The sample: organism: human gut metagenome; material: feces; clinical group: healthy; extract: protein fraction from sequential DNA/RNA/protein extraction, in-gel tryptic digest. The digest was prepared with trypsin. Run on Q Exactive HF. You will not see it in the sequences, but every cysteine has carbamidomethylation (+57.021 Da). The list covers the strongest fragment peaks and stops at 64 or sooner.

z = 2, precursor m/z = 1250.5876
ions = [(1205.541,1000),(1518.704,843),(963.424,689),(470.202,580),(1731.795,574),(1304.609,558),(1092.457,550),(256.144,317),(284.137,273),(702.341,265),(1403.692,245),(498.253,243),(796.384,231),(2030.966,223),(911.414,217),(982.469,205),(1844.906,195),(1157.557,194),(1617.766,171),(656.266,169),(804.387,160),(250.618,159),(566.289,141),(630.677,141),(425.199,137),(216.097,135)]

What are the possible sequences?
{"DAPWGELNVDVVLECTGFYTSK": "firm"}

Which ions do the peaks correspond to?
498.253	y4
702.341	y6
963.424	y8
1092.457	y9
1205.541	y10
1304.609	y11
1403.692	y12
1518.704	y13
1617.766	y14
1731.795	y15
1844.906	y16
2030.966	y18
1157.557	y20²⁺
470.202	b4
656.266	b6
982.469	b9
256.144	PW-CO internal
284.137	PW internal